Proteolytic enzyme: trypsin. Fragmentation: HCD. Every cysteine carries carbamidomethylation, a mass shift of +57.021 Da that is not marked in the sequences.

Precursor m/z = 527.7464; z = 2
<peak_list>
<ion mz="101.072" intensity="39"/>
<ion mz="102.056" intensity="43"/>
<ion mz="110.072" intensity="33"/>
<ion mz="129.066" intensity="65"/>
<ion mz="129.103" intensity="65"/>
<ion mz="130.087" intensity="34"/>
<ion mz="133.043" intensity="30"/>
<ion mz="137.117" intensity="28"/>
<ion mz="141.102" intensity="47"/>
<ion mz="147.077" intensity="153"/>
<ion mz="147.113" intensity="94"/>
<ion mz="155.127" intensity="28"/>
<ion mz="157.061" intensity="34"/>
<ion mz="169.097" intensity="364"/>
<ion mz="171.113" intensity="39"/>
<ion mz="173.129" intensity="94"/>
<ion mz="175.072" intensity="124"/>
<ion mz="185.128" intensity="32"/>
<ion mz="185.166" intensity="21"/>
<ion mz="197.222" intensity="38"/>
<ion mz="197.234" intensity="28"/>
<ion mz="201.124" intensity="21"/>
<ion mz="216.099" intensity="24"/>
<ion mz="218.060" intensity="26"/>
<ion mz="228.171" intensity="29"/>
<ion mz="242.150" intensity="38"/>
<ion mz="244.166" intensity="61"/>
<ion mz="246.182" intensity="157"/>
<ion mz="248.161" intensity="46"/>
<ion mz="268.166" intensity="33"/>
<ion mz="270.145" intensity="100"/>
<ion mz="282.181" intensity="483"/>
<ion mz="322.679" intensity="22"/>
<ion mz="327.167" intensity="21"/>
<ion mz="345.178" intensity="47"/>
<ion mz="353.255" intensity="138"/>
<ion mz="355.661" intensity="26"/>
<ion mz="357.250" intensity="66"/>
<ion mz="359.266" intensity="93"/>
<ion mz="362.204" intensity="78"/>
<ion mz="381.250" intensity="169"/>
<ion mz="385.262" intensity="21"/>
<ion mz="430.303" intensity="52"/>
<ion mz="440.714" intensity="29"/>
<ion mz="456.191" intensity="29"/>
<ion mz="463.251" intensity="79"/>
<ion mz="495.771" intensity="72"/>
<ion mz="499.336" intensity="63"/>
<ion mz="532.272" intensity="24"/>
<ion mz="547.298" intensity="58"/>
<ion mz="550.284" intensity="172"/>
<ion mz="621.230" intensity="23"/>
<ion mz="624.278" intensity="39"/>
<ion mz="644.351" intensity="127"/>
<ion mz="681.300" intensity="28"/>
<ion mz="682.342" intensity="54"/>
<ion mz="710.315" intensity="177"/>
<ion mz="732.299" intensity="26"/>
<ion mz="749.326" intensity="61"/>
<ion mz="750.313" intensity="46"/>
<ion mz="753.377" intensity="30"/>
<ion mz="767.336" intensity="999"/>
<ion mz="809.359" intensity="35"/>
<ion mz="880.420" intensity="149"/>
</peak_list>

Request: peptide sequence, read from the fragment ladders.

The precursor has m/z 527.7464 and charge 2+, which gives a neutral mass of 1053.478 Da.

The y series is read from the C-terminus and starts from water plus a proton (19.018):
y1 147.113: +128.095 = K
y2 248.161: +101.048 = T
y3 362.204: +114.043 = N
y4 463.251: +101.047 = T
y5 550.284: +87.033 = S
y6 710.315: +160.031 = C(+57.02)
y7 767.336: +57.021 = G
y8 880.420: +113.084 = L/I
End of the y ladder to MH+: 174.07 = a mass that would fit S + S

b-ion series, N-terminus onward, starting at 1.007 (a proton):
b2 175.072: +174.065 = a mass that would fit S + S
b4 345.178: +170.106 = a gap that fits A + V, or G + L/I (order open)

What the steps support is {174.065}LGCSTNTK; they leave the rest open. Mass does not tell L from I, so L stands for either.

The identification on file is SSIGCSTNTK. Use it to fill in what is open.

SS weighs 174.064, for the gap of 174.065.
Peptide mass: 1053.476 Da (calculated).

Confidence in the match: 0.99
Annotation: 129.103 (y1-H2O) | 130.087 (y1-NH3) | 133.043 (imm(C(cam))) | 147.077 (a2) | 147.113 (y1) | 157.061 (b2-H2O) | 171.113 (IG internal) | 173.129 (SI-CO internal) | 175.072 (b2) | 201.124 (SI internal) | 216.099 (TN internal) | 218.060 (GC internal) | 248.161 (y2) | 270.145 (b3-H2O) | 327.167 (b4-H2O) | 345.178 (b4) | 355.661 (y6(2+)) | 362.204 (y3) | 440.714 (y8(2+)) | 463.251 (y4) | 532.272 (y5-H2O) | 550.284 (y5) | 710.315 (y6) | 749.326 (y7-H2O) | 750.313 (y7-NH3) | 767.336 (y7) | 880.420 (y8)